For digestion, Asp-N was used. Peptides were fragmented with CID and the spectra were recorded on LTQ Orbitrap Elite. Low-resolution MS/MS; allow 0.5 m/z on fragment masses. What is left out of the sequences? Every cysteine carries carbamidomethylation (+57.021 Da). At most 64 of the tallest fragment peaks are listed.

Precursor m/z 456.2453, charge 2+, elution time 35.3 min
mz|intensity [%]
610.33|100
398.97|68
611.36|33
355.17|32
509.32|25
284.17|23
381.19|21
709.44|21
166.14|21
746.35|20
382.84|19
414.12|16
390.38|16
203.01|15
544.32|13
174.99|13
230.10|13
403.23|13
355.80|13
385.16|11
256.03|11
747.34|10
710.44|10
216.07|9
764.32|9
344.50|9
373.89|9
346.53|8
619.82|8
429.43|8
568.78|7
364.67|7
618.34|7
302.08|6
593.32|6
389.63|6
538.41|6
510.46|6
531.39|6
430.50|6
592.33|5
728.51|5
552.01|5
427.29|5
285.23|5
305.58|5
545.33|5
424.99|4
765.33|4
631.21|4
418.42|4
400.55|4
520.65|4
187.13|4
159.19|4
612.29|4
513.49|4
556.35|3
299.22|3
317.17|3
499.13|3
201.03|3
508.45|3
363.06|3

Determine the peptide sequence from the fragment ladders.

The precursor, m/z 456.2453 with charge state 2+, has neutral mass 910.476 Da.

We read the y series from the C-terminus, starting from water plus a proton (19.018):
y1 166.14: +147.12 = F
y3 381.19: +215.05 = maybe K/Q + S, or N + T; order not shown
y4 509.32: +128.13 = K/Q
y5 610.33: +101.01 = T
y6 709.44: +99.11 = V
How far from the last y ion to MH+? 202.04 = maybe A + M, or D + S, or T + T; order not shown

Reading from the N-terminal end, the b series starts at a proton (1.007):
b2 203.01: +202.00 = maybe A + M, or D + S, or T + T; order not shown
b3 302.08: +99.07 = V
b4 403.23: +101.15 = T
b5 531.39: +128.16 = K/Q
b6 618.34: +86.95 = S
b7 746.35: +128.01 = K/Q
Gap between the last b ion and the whole peptide (MH+, less water): 147.12 = F

Putting the steps together: <202.00>VT(K/Q)S(K/Q)F. This is not a full sequence.

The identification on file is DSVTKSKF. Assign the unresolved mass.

Gap 202.00 -> DS (202.059)
Whole peptide: calculated 910.476 Da, measured 910.476.

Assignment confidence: 0.99
Interpreted peaks: 166.14 (y1+ +F); 381.19 (y3+ +SK); 509.32 (y4+ +K); 610.33 (y5+ +T); 709.44 (y6+ +V); 355.17 (y6++); 398.97 (y7++ +S); 203.01 (b2+ +DS); 302.08 (b3+ +V); 403.23 (b4+ +T); 531.39 (b5+ +K); 618.34 (b6+ +S); 746.35 (b7+ +K); 373.89 (b7++); 592.33 (y5-H2O+); 593.32 (y5-NH3+); 284.17 (b3-H2O+); 385.16 (b4-H2O+); 174.99 (a2+); 510.46 (y4+ 13C); 611.36 (y5+ 13C); 710.44 (y6+ 13C); 747.34 (b7+ 13C)